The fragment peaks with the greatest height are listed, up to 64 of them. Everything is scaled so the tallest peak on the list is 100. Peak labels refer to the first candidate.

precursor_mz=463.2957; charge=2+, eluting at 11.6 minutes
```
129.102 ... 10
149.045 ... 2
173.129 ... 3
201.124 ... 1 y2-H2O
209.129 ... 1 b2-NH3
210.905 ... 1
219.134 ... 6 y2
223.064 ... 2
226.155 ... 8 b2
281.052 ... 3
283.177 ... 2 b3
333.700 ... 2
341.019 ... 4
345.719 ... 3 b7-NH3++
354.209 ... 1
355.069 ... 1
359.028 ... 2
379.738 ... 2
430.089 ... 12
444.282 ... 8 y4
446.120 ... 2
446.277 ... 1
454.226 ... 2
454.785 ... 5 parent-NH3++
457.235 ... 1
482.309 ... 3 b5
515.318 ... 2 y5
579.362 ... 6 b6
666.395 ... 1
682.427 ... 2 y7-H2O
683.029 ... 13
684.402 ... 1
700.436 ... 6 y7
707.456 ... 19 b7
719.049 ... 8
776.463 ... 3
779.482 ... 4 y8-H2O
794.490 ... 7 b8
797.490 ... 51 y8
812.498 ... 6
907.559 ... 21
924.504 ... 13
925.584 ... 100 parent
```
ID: KPGKAPKSL
How sure: high, 99%
Cleavages seen: 8 of 8
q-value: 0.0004
From protein: Immunoglobulin kappa variable 1-16 (IGKV1-16, P04430)
Taxon: Homo sapiens
Measured neutral mass: 924.577 Da
Order taken from the database: none

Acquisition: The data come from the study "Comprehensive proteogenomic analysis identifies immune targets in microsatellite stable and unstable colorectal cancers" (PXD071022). Source species: Homo sapiens. HLA class I immunopeptidomics of primary colorectal tumours was combined with matched RNA-seq. The aim was to find tumour-associated and aberrantly expressed tumour-specific antigens, and to test whether microsatellite-stable tumours are antigen poor compared with microsatellite-unstable ones. Each tumour gave one immunoprecipitation, injected twice. Recorded for this sample: material: primary tumor tissue (colon); clinical group: colorectal adenocarcinoma; extract: HLA class I peptides (W6/32 immunoprecipitation). A protease was not used on the sample before the peptides were measured. The instrument in this experiment was Orbitrap Ascend.